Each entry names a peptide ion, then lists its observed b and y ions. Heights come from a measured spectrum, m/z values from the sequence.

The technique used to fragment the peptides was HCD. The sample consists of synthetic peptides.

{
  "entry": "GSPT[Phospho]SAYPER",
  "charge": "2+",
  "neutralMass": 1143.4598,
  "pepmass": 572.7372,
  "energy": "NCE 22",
  "mass_to_charge": [175.119, 401.214, 500.710, 510.160, 581.197, 635.315, 722.347, 744.260, 903.361, 1000.414],
  "height": [2, 18, 100, 1, 3, 9, 5, 5, 2, 3],
  "assignment": ["y1", "y3", "y8²⁺", "b5", "b6", "y5", "y6", "b7", "y7", "y8"]
}

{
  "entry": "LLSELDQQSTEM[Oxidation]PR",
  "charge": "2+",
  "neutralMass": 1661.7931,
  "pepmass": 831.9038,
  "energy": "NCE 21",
  "mass_to_charge": [175.119, 227.175, 272.172, 314.207, 419.207, 443.250, 548.250, 556.334, 610.782, 649.297, 671.361, 675.304, 718.820, 736.329, 775.362, 799.420, 864.388, 927.478, 992.447, 1014.510, 1107.474, 1115.558, 1220.558, 1244.600, 1349.600, 1391.636, 1436.632],
  "height": [3, 26, 92, 12, 61, 36, 24, 29, 11, 38, 31, 14, 100, 85, 12, 22, 54, 31, 39, 14, 78, 4, 30, 20, 9, 26, 26],
  "assignment": ["y1", "b2", "y2", "b3", "y3", "b4", "y4", "b5", "y10²⁺", "y5", "b6", "y11²⁺", "y12²⁺", "y6", "y13²⁺", "b7", "y7", "b8", "y8", "b9", "y9", "b10", "y10", "b11", "y11", "b12", "y12"]
}

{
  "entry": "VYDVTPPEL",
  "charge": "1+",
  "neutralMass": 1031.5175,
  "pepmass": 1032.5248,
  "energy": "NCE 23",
  "mass_to_charge": [358.197, 378.166, 455.250, 556.298, 578.282, 675.335, 901.430],
  "height": [1, 1, 100, 12, 3, 3, 2],
  "assignment": ["y3", "b3", "y4", "y5", "b5", "b6", "b8"]
}

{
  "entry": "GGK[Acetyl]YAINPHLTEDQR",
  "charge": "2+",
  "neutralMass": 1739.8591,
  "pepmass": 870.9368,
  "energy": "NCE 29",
  "mass_to_charge": [175.119, 285.156, 303.178, 418.204, 448.219, 449.723, 498.249, 519.256, 547.247, 555.270, 632.340, 647.331, 648.295, 728.863, 746.383, 761.379, 813.915, 898.438, 980.495, 995.490, 1093.579, 1109.533, 1222.617, 1293.655, 1438.696, 1456.718],
  "height": [5, 61, 80, 4, 13, 8, 3, 37, 3, 3, 17, 3, 23, 8, 5, 18, 2, 12, 3, 100, 11, 60, 21, 19, 8, 8],
  "assignment": ["y1", "b3", "y2", "y3", "b4", "y7²⁺", "y8²⁺", "b5", "y4", "y9²⁺", "b6", "y11²⁺", "y5", "y12²⁺", "b7", "y6", "y13²⁺", "y7", "b9", "y8", "b10", "y9", "y10", "y11", "b13", "y12"]
}

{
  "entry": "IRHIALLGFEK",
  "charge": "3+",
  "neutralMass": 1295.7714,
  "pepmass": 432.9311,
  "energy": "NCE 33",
  "mass_to_charge": [147.113, 204.129, 260.671, 270.192, 276.155, 296.190, 352.732, 407.251, 423.224, 437.785, 480.245, 520.335, 591.373, 593.329, 704.457, 706.413, 777.451, 817.541, 874.562],
  "height": [16, 8, 19, 16, 17, 27, 7, 100, 10, 2, 48, 18, 55, 36, 24, 18, 14, 1, 12],
  "assignment": ["y1", "b3²⁺", "b4²⁺", "b2", "y2", "b5²⁺", "b6²⁺", "b3", "y3", "b8²⁺", "y4", "b4", "b5", "y5", "b6", "y6", "y7", "b7", "b8"]
}

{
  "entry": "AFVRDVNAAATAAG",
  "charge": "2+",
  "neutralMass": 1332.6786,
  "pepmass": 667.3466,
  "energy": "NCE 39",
  "mass_to_charge": [147.076, 218.114, 219.113, 318.181, 319.161, 401.714, 437.233, 472.751, 474.282, 508.270, 532.273, 558.793, 589.309, 688.378, 802.421, 873.458, 944.495, 1015.532, 1115.580, 1116.580, 1187.617],
  "height": [21, 5, 15, 3, 2, 56, 64, 12, 8, 2, 1, 3, 13, 19, 79, 100, 60, 28, 1, 4, 2],
  "assignment": ["y2", "y3", "b2", "b3", "y4", "b7²⁺", "b8²⁺", "b9²⁺", "b4", "b10²⁺", "y7", "b11²⁺", "b5", "b6", "b7", "b8", "b9", "b10", "y12", "b11", "b12"]
}